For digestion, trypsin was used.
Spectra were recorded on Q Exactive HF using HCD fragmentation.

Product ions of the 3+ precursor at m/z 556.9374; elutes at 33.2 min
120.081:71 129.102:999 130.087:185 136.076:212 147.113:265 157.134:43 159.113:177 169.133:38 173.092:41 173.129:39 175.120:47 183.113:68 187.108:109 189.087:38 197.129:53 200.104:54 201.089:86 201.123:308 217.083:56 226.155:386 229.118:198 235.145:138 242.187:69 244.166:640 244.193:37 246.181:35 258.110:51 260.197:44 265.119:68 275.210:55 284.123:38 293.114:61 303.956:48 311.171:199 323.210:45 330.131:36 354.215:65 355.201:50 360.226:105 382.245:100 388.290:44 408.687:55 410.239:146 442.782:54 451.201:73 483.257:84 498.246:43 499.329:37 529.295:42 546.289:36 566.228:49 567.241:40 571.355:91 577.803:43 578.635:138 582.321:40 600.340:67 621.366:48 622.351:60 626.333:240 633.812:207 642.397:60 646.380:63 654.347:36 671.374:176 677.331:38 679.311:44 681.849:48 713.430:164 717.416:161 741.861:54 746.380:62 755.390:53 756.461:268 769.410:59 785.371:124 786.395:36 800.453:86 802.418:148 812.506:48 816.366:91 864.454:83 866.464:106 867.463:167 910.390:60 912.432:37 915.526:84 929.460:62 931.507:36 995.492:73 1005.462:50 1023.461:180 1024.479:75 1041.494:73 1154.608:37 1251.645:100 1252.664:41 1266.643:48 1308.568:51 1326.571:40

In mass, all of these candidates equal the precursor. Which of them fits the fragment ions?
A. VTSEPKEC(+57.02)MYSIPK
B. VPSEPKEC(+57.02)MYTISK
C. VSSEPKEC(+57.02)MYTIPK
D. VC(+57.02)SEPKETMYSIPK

C, VSSEPKEC(+57.02)MYTIPK. The b and y ions that match come to 4 for A, 3 for B, 10 for C and 3 for D.

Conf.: 0.99
Annotation:
- 147.113: y1
- 244.166: y2
- 621.366: y5
- 912.432: y7
- 1041.494: y8
- 1266.643: y10
- 633.812: y10^2+
- 741.861: y12^2+
- 785.371: y13^2+
- 187.108: b2
- 129.102: y1-H2O
- 130.087: y1-NH3
- 226.155: y2-H2O
- 1023.461: y8-H2O
- 159.113: a2
- 355.201: int(EPK)
- 136.076: immonium Y